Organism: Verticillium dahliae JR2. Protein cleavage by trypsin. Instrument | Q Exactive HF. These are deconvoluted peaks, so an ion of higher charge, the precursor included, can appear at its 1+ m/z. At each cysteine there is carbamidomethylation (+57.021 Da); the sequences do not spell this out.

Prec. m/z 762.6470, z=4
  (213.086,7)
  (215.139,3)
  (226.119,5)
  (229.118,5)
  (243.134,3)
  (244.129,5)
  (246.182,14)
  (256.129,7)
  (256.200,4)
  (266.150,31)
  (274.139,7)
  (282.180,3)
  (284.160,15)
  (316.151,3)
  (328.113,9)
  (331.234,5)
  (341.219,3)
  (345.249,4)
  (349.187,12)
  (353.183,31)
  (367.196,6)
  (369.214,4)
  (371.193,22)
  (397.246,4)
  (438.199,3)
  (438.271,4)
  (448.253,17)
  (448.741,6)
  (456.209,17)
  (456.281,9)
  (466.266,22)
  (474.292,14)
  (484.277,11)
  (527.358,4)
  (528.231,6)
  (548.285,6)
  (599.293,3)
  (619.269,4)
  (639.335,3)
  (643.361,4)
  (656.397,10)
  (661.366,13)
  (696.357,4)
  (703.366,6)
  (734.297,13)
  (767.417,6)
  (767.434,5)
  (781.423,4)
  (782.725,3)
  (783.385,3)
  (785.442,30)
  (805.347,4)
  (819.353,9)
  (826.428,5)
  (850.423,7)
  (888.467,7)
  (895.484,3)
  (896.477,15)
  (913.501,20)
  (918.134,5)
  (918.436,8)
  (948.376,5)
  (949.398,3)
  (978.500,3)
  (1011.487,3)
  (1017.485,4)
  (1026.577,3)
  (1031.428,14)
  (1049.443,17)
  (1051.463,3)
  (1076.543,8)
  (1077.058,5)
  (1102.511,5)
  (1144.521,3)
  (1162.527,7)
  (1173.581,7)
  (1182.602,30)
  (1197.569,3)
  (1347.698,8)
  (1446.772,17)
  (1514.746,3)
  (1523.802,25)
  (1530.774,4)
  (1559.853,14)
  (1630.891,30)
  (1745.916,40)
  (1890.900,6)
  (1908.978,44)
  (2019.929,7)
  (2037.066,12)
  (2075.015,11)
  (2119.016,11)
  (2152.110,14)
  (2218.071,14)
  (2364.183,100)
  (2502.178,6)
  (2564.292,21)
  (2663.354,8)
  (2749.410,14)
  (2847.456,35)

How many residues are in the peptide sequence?
Peptide length = 28 residues.

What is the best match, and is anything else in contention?
VTPSVSIPDDKYDALVNRVQFGGDEVVK
Certainty: firm, 99%

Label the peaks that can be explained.
246.182 (y2) | 345.249 (y3) | 474.292 (y4) | 703.366 (y7) | 850.423 (y8) | 978.500 (y9) | 1347.698 (y12) | 1446.772 (y13) | 1559.853 (y14) | 1630.891 (y15) | 1745.916 (y16) | 1908.978 (y17) | 2037.066 (y18) | 2152.110 (y19) | 1076.543 (y19²⁺) | 2364.183 (y21) | 1182.602 (y21²⁺) | 826.428 (y22³⁺) | 2564.292 (y23) | 2663.354 (y24) | 888.467 (y24³⁺) | 2847.456 (y26) | 484.277 (b5) | 896.477 (b9) | 1011.487 (b10) | 456.281 (y4-H2O) | 1173.581 (y21-H2O²⁺) | 367.196 (b4-H2O) | 466.266 (b5-H2O) | 213.086 (PD internal) | 229.118 (EV internal) | 244.129 (DK internal) | 256.129 (SVS-H2O internal) | 266.150 (PSV-H2O internal) | 274.139 (SVS internal) | 284.160 (PSV internal) | 328.113 (PDD internal) | 371.193 (PSVS internal) | 397.246 (VSIP internal) | 456.209 (PDDK internal) | 619.269 (PDDKY internal) | 734.297 (PDDKYD internal)

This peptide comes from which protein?
Malate dehydrogenase (VDGE_06317, A0A444RRG8), residues 249 to 276; it is shared, with other genes numbering 1.

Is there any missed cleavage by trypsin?
No cut occurred after K11 and R18, so the count is 2.